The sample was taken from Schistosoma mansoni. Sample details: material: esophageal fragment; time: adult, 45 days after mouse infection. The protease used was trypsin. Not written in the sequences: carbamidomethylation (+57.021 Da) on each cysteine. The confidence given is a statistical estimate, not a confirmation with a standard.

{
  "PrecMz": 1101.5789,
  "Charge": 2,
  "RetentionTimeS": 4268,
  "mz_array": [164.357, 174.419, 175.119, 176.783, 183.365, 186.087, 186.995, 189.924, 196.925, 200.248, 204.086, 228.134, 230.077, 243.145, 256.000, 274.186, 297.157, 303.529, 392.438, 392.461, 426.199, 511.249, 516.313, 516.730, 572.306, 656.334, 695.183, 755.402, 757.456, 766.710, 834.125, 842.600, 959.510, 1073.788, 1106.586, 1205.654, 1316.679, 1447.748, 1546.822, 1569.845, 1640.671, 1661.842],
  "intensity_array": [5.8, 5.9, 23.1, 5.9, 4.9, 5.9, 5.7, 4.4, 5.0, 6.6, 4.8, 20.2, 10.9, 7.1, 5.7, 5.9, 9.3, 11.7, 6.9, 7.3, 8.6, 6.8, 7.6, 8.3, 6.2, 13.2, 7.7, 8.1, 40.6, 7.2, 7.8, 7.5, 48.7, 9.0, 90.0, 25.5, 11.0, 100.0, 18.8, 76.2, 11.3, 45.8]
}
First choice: INANKDVNQVFSDIQELVR
Estimated confidence: 99%
Calculated monoisotopic mass: 2201.1440 Da | Mass error: -0.4 ppm | Cleavages seen: 11 of 18 | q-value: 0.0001 | Species: Schistosoma mansoni | Neutral mass: 2201.143 Da
Fragment ions: y1 = 175.12, y2 = 274.19, y4 = 516.31, y6 = 757.46, y8 = 959.51, y9 = 1106.59, y10 = 1205.65, y12 = 1447.75, y13 = 1546.82, y14 = 1661.84, b2 = 228.13, b6 = 656.33, b7 = 755.40, y11-NH3 = 1316.68, int. NA = 186.09, int. NK = 243.15